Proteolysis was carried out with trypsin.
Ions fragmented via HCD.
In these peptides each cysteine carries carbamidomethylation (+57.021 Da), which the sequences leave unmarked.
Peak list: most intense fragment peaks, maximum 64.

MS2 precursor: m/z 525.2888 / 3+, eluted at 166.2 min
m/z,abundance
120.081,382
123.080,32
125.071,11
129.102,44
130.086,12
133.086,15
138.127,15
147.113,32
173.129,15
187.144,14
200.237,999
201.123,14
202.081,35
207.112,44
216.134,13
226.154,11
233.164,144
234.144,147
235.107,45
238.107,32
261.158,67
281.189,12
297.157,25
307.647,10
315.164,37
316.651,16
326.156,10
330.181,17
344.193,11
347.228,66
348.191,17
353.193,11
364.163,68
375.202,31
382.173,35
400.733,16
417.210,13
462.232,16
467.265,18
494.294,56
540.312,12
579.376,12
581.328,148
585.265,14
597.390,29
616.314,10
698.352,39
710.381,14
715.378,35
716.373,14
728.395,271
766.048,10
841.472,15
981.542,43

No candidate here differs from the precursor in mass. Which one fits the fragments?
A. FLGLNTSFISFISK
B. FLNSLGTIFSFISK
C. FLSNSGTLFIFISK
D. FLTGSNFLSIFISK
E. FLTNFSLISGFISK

Candidate B.

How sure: very high
Identified fragments: imm F at 120.081; y1-H2O at 129.102; y1-NH3 at 130.086; y1 at 147.113; internal-SL-CO at 173.129; internal-SL at 201.123; internal-NS at 202.081; internal-FS-CO at 207.112; y2-H2O at 216.134; a2 at 233.164; y2 at 234.144; internal-FS at 235.107; b2 at 261.158; internal-LNS-H2O at 297.157; internal-LNS at 315.164; internal-IFS-H2O at 330.181; y3 at 347.228; internal-IFS at 348.191; internal-FSF-H2O at 364.163; b3 at 375.202; internal-FSF at 382.173; b4 at 462.232; y4 at 494.294; y5 at 581.328; y6-H2O at 710.381; b7-H2O at 715.378; y6 at 728.395; y7 at 841.472; y9-H2O at 981.542